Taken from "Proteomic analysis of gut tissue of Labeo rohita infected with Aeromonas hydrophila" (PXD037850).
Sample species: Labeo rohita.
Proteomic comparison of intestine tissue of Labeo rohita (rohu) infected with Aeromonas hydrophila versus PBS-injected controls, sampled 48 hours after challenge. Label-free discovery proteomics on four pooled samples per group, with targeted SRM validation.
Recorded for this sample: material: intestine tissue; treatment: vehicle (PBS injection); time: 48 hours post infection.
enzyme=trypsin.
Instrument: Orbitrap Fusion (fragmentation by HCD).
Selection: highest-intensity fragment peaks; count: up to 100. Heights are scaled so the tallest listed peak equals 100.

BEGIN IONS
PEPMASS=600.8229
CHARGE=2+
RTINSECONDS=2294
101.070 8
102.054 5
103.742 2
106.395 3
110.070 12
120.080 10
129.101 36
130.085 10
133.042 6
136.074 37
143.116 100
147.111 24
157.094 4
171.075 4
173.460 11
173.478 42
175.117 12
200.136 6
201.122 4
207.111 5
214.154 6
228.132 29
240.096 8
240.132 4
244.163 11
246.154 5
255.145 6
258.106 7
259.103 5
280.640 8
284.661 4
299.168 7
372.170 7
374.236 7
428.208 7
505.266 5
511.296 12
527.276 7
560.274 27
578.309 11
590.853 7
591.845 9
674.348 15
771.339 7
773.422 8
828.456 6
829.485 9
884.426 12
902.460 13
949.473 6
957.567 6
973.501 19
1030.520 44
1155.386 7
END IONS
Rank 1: [Carbamidomethyl]-IGAEVYHNLK - likely, 80%
Ions assigned: [(147.111, "y1"), (374.236, "y3"), (511.296, "y4"), (674.348, "y5"), (773.422, "y6"), (902.460, "y7"), (973.501, "y8"), (1030.520, "y9"), (228.132, "b2"), (299.168, "b3"), (428.208, "b4"), (527.276, "b5"), (129.101, "y1-H2O"), (130.085, "y1-NH3"), (143.116, "a1"), (200.136, "a2"), (240.096, "int. GAE-H2O"), (258.106, "int. GAE"), (102.054, "imm(E)"), (110.070, "imm(H)"), (136.074, "imm(Y)")]